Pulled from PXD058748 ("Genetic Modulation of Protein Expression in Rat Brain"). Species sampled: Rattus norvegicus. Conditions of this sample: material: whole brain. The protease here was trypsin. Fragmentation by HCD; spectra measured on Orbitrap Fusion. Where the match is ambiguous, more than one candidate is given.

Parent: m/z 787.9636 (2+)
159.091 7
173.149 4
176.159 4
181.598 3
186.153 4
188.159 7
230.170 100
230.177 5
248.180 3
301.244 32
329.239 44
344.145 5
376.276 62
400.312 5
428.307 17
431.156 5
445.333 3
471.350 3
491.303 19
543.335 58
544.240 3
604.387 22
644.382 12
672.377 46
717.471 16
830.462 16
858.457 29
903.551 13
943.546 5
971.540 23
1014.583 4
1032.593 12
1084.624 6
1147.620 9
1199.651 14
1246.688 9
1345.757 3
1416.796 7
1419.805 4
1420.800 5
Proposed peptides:
  [TMT6plex]-VVDEWLLDK[TMT6plex] - high, 99%
Mods: a TMT 6/10/11-plex tag on the N-terminus and a TMT 6/10/11-plex tag on K9; Chemical formula: C68[13C]8H121N13[15N]2O20; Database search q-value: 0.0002; Order taken from the database: none
Ions assigned: {"159.091": "imm W", "230.170": "tag ion", "301.244": "a1", "329.239": "b1", "344.145": "int VDE", "376.276": "y1", "400.312": "a2", "428.307": "b2", "431.156": "int DEW", "491.303": "y2", "543.335": "b3", "544.240": "int DEWL", "604.387": "y3", "644.382": "a4", "672.377": "b4", "717.471": "y4", "830.462": "a5", "858.457": "b5", "903.551": "y5", "943.546": "a6", "971.540": "b6", "1014.583": "y6-H2O", "1032.593": "y6", "1084.624": "b7", "1147.620": "y7", "1199.651": "b8", "1246.688": "y8"}